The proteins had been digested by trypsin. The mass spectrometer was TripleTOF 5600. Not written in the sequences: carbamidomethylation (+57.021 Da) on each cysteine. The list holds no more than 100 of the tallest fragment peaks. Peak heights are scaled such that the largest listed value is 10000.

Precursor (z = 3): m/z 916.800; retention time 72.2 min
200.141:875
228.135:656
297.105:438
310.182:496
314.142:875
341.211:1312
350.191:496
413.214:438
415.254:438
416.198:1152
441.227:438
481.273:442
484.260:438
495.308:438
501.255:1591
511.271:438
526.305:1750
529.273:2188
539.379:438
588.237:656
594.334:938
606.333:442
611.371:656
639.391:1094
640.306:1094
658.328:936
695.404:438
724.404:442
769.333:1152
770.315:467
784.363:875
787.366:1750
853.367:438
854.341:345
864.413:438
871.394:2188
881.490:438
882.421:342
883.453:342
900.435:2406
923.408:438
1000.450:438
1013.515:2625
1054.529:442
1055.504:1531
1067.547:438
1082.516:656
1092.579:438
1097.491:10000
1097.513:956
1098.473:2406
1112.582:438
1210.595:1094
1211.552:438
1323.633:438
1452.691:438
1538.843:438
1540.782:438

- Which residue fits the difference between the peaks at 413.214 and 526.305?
  The gap is 113.091, which matches leucine or isoleucine (L/I), residue mass 113.084.

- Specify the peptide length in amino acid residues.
  It contains 24 residues.

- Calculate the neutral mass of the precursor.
  2747.378 Da, the result of (m/z minus 1.00728) times 3.

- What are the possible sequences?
  GQQVLIPGFNIEELLPESPGEYYR (99%)

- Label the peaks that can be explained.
  200.141 = internal QV-CO; 228.135 = internal QV; 314.142 = b3; 413.214 = b4; 501.255 = y3; 526.305 = b5; 639.391 = b6; 784.363 = y6; 853.367 = y7-H2O; 871.394 = y7; 1000.450 = y8; 1055.504 = y18++; 1097.491 = y9; 1210.595 = y10; 1323.633 = y11; 1452.691 = y12; 1538.843 = b14

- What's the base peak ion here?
  m/z 1097.491, ion y9, the last 9 residues (PESPGEYYR), charge 1+.

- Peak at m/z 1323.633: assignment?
  m/z 1323.633 = y11; the last 11 residues (LLPESPGEYYR), charge 1+.

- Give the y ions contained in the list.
  y3, y6, y7, y8, y9, y10, y11, y12 and y18.